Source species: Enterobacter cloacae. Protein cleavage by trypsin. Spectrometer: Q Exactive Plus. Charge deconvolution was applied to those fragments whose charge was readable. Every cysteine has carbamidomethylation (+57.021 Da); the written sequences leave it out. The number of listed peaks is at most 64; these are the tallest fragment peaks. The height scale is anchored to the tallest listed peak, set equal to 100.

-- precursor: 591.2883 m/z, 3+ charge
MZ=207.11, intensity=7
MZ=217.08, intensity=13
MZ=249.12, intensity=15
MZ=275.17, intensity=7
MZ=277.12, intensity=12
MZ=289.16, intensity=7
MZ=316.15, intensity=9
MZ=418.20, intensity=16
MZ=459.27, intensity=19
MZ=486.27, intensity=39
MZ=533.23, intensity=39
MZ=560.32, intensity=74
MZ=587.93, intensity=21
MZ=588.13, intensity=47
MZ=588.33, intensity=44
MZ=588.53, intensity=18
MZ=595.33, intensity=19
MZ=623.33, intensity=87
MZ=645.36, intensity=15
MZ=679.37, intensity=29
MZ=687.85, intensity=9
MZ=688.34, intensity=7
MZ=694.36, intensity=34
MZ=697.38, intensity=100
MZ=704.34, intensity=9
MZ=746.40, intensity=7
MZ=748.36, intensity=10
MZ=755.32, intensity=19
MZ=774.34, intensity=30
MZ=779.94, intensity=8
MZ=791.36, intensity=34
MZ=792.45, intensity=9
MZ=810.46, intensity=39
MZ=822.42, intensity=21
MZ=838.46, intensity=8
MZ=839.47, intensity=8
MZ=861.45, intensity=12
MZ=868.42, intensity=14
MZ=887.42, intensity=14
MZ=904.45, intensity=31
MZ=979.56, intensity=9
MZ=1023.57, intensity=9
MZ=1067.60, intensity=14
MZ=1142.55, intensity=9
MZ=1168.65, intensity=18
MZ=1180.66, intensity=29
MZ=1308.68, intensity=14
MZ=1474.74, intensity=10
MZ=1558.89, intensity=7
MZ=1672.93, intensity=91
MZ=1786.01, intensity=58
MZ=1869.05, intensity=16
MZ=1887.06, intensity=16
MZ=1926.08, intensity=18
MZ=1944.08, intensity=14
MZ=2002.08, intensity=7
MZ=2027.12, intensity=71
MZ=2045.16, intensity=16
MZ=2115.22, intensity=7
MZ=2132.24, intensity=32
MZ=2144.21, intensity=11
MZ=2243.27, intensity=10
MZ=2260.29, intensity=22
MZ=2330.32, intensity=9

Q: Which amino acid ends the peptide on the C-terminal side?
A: It is arginine (R).

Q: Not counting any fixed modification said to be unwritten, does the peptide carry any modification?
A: Yes. To report: carbamylation on K10.

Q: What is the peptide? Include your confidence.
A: FESEVYILSK(carb)DEGGR, probability 0.90

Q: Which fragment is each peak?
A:
- 249.12: a2
- 277.12: b2
- 289.16: y3
- 418.20: y4
- 533.23: y5
- 704.34: y6
- 748.36: y13(2+)
- 755.32: b6
- 774.34: y7-NH3
- 791.36: y7
- 868.42: b7
- 887.42: y8-NH3
- 904.45: y8